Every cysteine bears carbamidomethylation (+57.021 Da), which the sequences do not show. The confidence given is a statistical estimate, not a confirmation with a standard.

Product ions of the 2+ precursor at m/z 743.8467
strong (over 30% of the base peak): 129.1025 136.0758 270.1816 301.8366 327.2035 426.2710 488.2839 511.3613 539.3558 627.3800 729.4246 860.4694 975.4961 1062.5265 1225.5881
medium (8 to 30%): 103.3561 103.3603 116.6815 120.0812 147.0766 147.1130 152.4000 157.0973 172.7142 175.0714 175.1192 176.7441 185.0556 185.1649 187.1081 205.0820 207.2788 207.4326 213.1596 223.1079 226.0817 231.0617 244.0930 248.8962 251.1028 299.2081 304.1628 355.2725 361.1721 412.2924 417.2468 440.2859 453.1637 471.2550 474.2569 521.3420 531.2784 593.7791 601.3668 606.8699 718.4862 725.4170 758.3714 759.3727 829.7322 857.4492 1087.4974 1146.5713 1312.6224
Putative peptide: SSSYSDMQIAIER
How sure: confident, 99%
Monoisotopic mass: 1485.6770 Da
Bond coverage: 11 of 12
Precursor neutral mass: 1485.679 Da
Residues the ladder does not order: none
Peak assignments: 1062.5265 is y9; 426.2710 is internal QIAI; 975.4961 is y8; 488.2839 is y4; 136.0758 is imm Y; 729.4246 is y6; 1225.5881 is y10; 860.4694 is y7; 601.3668 is y5; 175.1192 is y1; 244.0930 is b3-H2O; 1312.6224 is y11; 147.0766 is a2; 304.1628 is y2; 417.2468 is y3; 175.0714 is b2; 453.1637 is internal SYSD; 471.2550 is y4-NH3

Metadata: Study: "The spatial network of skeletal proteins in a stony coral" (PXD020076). Sample origin: Stylophora pistillata. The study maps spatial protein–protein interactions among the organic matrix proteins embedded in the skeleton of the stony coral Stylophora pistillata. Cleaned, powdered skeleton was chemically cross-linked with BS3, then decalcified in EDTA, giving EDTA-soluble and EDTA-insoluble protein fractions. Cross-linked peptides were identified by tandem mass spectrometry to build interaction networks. Conditions of this sample: material: skeleton (cleaned skeletal powder); treatment: BS3 cross-linking; extract: EDTA-soluble skeletal organic matrix. The proteins underwent trypsin digestion. Instrument used: Q Exactive HF.